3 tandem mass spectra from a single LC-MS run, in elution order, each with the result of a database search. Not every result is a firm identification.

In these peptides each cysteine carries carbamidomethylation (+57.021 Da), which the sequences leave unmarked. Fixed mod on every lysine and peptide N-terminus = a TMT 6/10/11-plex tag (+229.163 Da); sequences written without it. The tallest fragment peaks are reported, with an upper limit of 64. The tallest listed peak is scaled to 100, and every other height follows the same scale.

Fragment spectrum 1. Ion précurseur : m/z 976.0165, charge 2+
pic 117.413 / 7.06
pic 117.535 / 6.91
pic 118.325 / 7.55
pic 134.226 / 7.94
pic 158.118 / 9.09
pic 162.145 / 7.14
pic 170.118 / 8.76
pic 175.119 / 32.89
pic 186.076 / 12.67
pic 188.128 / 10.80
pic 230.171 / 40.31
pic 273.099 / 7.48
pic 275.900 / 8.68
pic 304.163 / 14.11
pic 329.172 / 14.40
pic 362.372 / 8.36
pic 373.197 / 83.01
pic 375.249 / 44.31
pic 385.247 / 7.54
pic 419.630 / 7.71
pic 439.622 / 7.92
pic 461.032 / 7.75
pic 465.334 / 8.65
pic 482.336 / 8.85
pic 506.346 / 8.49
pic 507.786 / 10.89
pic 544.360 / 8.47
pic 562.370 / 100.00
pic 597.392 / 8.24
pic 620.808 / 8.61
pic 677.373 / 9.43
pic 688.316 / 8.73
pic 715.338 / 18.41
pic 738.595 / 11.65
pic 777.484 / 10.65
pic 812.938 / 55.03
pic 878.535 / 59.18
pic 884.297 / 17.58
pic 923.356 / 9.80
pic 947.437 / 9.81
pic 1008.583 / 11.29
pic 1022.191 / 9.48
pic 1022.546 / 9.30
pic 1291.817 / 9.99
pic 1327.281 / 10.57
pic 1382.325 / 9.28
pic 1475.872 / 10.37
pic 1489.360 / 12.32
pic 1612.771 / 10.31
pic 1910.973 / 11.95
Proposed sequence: unassigned

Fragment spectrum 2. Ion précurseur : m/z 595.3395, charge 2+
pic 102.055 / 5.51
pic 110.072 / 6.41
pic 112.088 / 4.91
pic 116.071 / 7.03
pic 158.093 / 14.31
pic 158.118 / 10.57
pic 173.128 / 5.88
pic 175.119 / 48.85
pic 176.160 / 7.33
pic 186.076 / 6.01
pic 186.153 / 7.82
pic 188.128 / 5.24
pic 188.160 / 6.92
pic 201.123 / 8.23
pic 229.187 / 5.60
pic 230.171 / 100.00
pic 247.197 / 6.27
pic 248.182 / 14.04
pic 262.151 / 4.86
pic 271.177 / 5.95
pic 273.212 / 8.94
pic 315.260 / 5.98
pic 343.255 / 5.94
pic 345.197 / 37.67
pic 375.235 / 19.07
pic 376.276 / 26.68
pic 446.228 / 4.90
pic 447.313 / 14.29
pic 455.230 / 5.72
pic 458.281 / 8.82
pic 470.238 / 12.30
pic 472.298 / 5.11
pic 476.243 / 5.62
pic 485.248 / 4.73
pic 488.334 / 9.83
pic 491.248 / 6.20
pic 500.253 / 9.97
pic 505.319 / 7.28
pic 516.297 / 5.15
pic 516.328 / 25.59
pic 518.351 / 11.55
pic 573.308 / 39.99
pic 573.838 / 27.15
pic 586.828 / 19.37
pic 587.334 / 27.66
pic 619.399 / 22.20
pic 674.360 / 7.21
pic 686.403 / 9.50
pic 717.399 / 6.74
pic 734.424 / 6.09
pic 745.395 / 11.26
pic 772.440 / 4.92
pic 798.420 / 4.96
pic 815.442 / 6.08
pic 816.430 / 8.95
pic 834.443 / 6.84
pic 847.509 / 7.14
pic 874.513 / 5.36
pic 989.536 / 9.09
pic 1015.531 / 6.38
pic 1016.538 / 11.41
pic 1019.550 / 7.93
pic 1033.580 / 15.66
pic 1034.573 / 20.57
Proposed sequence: no confident match

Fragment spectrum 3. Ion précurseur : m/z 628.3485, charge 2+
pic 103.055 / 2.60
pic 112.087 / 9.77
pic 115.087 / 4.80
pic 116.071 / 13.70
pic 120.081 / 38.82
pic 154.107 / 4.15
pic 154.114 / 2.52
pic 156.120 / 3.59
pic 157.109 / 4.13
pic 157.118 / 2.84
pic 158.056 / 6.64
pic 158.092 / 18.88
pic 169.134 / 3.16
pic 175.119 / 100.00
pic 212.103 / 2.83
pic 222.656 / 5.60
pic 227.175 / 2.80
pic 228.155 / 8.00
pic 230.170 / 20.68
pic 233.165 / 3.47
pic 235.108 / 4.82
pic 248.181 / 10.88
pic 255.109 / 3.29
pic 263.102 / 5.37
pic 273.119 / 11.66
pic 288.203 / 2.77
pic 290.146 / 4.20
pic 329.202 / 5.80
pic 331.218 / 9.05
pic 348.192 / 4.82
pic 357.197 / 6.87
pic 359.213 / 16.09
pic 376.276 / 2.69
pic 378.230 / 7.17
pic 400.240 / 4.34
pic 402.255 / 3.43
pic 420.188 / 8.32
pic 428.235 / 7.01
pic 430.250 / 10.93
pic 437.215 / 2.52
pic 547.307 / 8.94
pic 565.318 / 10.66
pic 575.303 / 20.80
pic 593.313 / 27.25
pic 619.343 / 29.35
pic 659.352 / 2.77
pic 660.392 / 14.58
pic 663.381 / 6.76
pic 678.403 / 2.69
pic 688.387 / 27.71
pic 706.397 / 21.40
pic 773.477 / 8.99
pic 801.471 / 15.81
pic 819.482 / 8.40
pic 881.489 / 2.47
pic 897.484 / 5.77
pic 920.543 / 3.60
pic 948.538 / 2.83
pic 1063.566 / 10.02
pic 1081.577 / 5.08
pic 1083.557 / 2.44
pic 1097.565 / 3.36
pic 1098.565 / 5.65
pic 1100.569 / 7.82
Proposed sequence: LFTDLFDR
Confidence in the match: about even, 55%
Labelled peaks:
| m/z | ion |
|---|---|
| 175.119 | y1 |
| 120.081 | immonium F |
| 619.343 | parent-H2O²⁺ |
| 688.387 | b4-H2O |
| 706.397 | b4 |
| 230.170 | whole tag |
| 158.092 | y1-NH3 |
| 801.471 | b5-H2O |
| 273.119 | y2-NH3 |
| 1063.566 | b7-H2O |
| 112.087 | immonium R-NH3 |
| 819.482 | b5 |
| 420.188 | y3-NH3 |
| 263.102 | internal FD |
| 1081.577 | b7 |
| 235.108 | internal FD-CO |
| 290.146 | y2 |
| 157.109 | y1-H2O |
| 948.538 | b6-H2O |
| 678.403 | a4 |
| 437.215 | y3 |

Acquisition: Derived from Mus musculus. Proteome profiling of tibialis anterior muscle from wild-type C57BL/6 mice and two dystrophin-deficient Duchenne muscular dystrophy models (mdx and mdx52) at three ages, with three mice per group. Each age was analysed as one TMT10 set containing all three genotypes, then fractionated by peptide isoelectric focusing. Proteins were digested with trypsin. Run on Q Exactive, fragmented with HCD.